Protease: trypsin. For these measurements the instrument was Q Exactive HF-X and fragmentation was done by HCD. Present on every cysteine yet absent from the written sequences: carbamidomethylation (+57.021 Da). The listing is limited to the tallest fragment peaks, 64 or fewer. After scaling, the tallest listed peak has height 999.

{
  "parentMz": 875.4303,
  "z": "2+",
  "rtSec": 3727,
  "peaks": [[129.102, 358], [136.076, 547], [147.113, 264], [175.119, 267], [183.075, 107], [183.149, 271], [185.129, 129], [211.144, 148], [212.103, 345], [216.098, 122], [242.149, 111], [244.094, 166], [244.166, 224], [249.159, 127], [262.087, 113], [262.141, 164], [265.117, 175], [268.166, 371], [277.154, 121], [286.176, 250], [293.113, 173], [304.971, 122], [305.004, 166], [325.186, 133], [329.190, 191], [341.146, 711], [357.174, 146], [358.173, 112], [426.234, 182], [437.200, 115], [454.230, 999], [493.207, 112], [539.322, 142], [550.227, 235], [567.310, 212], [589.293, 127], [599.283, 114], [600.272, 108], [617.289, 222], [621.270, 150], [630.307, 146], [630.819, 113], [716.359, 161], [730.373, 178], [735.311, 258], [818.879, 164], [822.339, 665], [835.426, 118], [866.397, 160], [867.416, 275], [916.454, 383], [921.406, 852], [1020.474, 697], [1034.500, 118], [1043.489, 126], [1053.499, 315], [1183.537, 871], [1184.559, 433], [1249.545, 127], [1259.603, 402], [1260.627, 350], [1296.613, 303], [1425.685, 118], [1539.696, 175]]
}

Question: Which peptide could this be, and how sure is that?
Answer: LPNELYVVSNAGCADK - firm

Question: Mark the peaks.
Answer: 147.113 = y1, 262.141 = y2, 493.207 = y4, 550.227 = y5, 621.270 = y6, 735.311 = y7, 822.339 = y8, 921.406 = y9, 1020.474 = y10, 1183.537 = y11, 1296.613 = y12, 1425.685 = y13, 1539.696 = y14, 818.879 = y15++, 211.144 = b2, 325.186 = b3, 454.230 = b4, 567.310 = b5, 730.373 = b6, 129.102 = y1-H2O, 437.200 = b4-NH3, 183.149 = a2, 426.234 = a4, 212.103 = int PN, 216.098 = int NE-CO, 244.094 = int NE, 249.159 = int LY-CO, 268.166 = int VVS-H2O, 277.154 = int LY, 286.176 = int VVS, 341.146 = int PNE, 357.174 = int NEL, 617.289 = int PNELY, 716.359 = int PNELYV, 136.076 = immonium Y

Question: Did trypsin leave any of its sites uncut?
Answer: None.